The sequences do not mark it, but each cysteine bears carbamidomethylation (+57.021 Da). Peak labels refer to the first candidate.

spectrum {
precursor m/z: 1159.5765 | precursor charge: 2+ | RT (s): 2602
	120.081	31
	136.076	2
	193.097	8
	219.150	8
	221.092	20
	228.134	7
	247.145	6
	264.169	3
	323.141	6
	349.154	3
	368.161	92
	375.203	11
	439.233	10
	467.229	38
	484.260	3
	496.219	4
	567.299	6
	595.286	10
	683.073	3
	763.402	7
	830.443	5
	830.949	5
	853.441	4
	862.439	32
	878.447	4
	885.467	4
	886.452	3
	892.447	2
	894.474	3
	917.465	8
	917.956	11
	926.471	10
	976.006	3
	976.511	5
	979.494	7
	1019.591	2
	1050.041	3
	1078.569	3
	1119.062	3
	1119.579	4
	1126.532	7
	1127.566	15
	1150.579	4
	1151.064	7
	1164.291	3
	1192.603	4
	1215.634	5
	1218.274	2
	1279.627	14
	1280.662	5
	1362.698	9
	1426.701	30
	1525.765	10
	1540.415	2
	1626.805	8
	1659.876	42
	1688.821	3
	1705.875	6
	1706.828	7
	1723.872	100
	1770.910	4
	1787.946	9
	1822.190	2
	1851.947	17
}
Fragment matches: 120.081 is immonium F, 136.076 is immonium Y, 193.097 is a2, 219.150 is int(FV-CO), 221.092 is b2, 228.134 is int(VQ), 247.145 is int(FV), 349.154 is int(FSN), 368.161 is b3, 375.203 is int(FVQ), 439.233 is a4, 467.229 is b4, 595.286 is b5, 763.402 is y6, 830.443 is y15-CH4SO++, 830.949 is y15-CH4SO++ iso1, 853.441 is y15-H2O++, 862.439 is y15++, 878.447 is y7, 892.447 is b8, 894.474 is y16-CH4SO++, 917.465 is y16-H2O++, 917.956 is y16-NH3++, 926.471 is y16++, 976.006 is y17++, 976.511 is y17++ iso1, 979.494 is y8, 1078.569 is y9, 1150.579 is prec-H2O++, 1151.064 is prec-NH3++, 1192.603 is y10, 1215.634 is y11-CH4SO, 1279.627 is y11, 1362.698 is y12-CH4SO, 1426.701 is y12, 1525.765 is y13, 1626.805 is y14, 1659.876 is y15-CH4SO, 1705.875 is y15-H2O, 1706.828 is y15-NH3, 1723.872 is y15, 1851.947 is y16
Best hit: GYFVQPTVFSNVTDEM(ox)RIAK
Confidence: almost certain
Lower-ranked matches: none found
Molecular formula: C104H160N26O32S | Monoisotopic mass: 2317.1413 Da | Precursor mass error: -1.2 ppm | Protein match: Aldehyde dehydrogenase 1A1 (ALDH1A1, P00352) | Residues: 379-398 | Species: Homo sapiens | Stretches of unproven order: G1-Y2, E15-K20

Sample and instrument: The origin of the sample is Homo sapiens. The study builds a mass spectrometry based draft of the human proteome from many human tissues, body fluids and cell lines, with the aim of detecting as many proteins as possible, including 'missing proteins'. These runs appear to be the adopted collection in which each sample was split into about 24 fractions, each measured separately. Proteins were subjected to digestion with trypsin. Fragmentation was done with HCD.